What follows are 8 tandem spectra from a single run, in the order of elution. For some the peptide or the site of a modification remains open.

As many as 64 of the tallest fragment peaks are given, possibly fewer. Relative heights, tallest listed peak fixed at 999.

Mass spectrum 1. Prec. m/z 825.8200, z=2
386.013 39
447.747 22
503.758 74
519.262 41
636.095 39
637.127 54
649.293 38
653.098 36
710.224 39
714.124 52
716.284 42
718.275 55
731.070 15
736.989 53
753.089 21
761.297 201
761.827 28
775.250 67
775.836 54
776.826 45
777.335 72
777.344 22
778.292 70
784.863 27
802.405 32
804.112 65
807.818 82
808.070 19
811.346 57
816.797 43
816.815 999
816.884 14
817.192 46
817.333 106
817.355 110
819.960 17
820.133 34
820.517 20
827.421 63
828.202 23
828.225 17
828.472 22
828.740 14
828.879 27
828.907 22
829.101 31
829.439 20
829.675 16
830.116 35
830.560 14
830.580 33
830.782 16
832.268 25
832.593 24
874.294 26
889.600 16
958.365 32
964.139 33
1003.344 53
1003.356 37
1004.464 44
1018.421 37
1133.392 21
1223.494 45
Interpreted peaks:
y4+	519.262
y6+	777.335
y11++	761.297
b6+	874.294
b7+	1003.344
precursor-H3PO4++	776.826
precursor-H2O++	816.815
Putative peptide: ESRY(ph)EEEEEQSR (probable, 85%)

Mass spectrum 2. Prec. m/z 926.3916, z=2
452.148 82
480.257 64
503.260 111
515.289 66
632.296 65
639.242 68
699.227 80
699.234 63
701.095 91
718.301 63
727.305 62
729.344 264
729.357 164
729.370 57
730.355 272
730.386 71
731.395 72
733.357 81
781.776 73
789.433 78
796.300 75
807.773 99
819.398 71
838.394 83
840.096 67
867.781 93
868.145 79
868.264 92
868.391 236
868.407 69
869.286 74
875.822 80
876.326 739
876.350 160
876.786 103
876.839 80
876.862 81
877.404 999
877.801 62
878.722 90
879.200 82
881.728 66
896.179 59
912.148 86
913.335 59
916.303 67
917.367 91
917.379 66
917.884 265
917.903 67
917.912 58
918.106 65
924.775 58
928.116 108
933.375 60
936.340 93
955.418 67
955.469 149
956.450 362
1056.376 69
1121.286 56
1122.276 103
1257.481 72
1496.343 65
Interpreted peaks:
b5+	515.289
b7+	730.386
precursor-H3PO4++	877.404
precursor-H2O++	917.379
precursor-NH3++	917.884
Putative peptide: SSARLSQS(ph)SQDSS(ph)PVR (unlikely, 15%); else SSARLSQSS(ph)QDSS(ph)PVR (unlikely, 10%); else SSARLSQS(ph)SQDS(ph)SPVR (unlikely, 5%); else SSARLSQSSQDS(ph)S(ph)PVR (unlikely, 5%)
The site of the modification is ambiguous.

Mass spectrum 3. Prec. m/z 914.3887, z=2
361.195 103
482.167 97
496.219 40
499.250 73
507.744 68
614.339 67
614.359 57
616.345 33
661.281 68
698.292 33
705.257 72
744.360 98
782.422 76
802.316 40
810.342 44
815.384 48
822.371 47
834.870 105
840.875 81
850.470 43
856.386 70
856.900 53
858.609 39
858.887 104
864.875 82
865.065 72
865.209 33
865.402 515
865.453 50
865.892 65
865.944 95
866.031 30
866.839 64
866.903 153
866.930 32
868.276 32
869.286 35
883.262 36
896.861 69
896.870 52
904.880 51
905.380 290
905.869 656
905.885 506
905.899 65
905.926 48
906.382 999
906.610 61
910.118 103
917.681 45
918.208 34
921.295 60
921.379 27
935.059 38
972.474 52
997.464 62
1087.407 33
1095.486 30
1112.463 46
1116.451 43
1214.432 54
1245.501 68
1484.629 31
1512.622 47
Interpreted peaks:
y5+	614.339
y9+	1112.463
y12+	1484.629
b10+	1214.432
y9-H3PO4++	507.744
y13-H3PO4++	744.360
b6-H2O+	698.292
b10-H3PO4+	1116.451
precursor-H3PO4++	865.402
precursor-H2O++	905.380
precursor-NH3++	905.869
precursor-H2O++ isotope	905.885
precursor-H2O++ 2nd isotope	906.382
Putative peptide: QNTAWDTETS(ph)PRGER (likely, 75%); else QNTAWDT(ph)ETSPRGER (unlikely, 10%); else QNTAWDTET(ph)SPRGER (unlikely, 5%)
The site of the modification is ambiguous.

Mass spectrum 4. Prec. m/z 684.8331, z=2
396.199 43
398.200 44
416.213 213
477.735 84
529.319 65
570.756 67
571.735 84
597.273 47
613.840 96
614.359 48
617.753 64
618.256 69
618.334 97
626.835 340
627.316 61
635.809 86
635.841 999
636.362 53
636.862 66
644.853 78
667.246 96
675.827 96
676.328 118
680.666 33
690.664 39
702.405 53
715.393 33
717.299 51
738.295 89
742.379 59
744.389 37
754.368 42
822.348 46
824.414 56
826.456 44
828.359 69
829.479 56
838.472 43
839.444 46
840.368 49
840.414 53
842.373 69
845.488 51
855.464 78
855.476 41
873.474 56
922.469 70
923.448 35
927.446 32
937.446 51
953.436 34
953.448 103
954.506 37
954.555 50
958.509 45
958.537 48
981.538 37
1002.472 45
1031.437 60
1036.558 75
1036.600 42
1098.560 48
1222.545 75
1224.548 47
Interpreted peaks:
y4+	416.213
y7+	744.389
y9+	958.509
b7+	840.368
b8+	953.448
b11+	1222.545
y4-H2O+	398.200
b7-H3PO4+	742.379
b7-H2O+	822.348
b8-H3PO4+	855.464
precursor-H3PO4++	635.841
precursor-H2O++	675.827
precursor-NH3++	676.328
Putative peptide: RSS(ph)TLSQLPGDK (possible, 45%); else RS(ph)STLSQLPGDK (unlikely, 30%); else RSST(ph)LSQLPGDK (unlikely, 10%)
The site of the modification is ambiguous.

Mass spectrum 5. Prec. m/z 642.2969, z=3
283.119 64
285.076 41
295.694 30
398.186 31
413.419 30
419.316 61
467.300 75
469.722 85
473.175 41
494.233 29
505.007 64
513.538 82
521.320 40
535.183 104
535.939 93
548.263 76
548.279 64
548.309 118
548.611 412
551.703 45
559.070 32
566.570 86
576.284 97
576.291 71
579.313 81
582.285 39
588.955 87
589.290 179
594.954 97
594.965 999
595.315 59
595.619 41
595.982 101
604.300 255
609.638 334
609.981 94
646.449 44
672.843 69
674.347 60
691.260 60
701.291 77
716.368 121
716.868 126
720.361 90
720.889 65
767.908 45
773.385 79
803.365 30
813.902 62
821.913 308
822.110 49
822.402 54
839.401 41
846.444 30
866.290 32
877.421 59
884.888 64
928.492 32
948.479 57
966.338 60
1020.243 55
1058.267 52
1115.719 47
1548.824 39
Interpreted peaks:
y7+	846.444
y12++	672.843
y13++	716.368
y14++	773.385
y15++	821.913
y15+++	548.279
y8-NH3+	928.492
precursor-H3PO4+++	609.638
y13++ isotope	716.868
Putative peptide: TT(ph)PNSGDVQVTEDAVRR (likely, 70%); else T(ph)TPNSGDVQVTEDAVRR (unlikely, 20%)
The site of the modification is ambiguous.

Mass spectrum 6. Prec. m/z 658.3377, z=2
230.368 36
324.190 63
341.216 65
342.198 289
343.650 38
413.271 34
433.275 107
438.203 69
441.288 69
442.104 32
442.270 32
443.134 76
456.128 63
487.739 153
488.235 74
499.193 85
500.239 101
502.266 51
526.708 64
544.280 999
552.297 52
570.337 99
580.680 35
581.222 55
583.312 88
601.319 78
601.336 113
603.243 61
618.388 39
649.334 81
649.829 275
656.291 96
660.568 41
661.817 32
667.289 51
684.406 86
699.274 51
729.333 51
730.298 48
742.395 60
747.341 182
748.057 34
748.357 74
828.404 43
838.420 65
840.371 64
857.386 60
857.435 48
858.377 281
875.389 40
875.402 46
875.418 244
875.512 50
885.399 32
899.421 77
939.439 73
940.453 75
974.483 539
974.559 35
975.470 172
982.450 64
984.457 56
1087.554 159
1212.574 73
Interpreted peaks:
y4+	433.275
y6+	747.341
y7+	875.402
y7++	438.203
y8+	974.483
y8++	487.739
y9+	1087.554
y9++	544.280
b3+	342.198
b8+	984.457
y6-H2O+	729.333
y7-H2O+	857.386
y7-NH3+	858.377
b3-H2O+	324.190
b5-NH3+	552.297
precursor-H2O++	649.334
precursor-NH3++	649.829
LVQ internal	341.216
QY(ph)A internal	443.134
Putative peptide: DLLVQY(ph)ATGKK (confident, 99%)

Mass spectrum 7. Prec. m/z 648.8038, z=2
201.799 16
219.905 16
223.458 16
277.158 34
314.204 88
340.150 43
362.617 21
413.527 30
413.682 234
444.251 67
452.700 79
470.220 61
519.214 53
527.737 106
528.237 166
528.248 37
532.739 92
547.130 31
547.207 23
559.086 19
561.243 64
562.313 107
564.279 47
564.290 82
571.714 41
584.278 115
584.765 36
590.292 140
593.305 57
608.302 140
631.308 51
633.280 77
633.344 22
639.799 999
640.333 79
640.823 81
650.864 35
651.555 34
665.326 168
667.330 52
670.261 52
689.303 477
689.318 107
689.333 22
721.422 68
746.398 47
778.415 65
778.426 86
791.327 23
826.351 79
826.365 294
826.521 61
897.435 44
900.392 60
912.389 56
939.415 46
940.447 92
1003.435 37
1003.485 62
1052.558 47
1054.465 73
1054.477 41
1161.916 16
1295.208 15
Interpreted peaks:
y5+	689.303
y6+	826.365
y6++	413.682
y7++	470.220
y8+	1054.477
y8++	527.737
y9++	584.278
b5+	608.302
b6+	665.326
b7+	778.415
b3-H2O+	340.150
b5-H2O+	590.292
b8-H2O+	1003.435
precursor-H2O++	639.799
Putative peptide: ELDLHGLY(ph)TR (confident, 99%)

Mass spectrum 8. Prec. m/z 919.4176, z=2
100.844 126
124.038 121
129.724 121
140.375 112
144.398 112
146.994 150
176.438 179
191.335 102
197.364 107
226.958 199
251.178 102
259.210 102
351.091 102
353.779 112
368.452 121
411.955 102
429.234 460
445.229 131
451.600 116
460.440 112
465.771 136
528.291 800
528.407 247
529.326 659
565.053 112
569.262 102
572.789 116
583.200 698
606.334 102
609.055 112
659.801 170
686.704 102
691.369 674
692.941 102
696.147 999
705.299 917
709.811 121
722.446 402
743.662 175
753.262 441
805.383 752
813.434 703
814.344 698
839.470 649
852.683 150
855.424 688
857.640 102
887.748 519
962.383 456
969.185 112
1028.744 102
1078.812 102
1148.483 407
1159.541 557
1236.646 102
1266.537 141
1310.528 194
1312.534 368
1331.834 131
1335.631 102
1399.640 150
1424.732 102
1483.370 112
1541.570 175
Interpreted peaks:
y7+	805.383
y10+	1310.528
y11++	705.299
b4+	429.234
b6+	691.369
b9+	1148.483
Putative peptide: VITDVYY(ph)VDGTEVER (possible, 45%); else VITDVY(ph)YVDGTEVER (possible, 45%)
The site of the modification is ambiguous.

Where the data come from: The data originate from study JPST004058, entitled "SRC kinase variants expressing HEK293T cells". Organism(s): Homo sapiens. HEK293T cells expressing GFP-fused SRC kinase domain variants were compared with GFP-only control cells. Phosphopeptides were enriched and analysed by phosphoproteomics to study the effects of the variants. Sample conditions: strain: HEK293T; material: cell lysate; extract: TiO2 phosphopeptide enrichment. The peptides result from digestion with trypsin.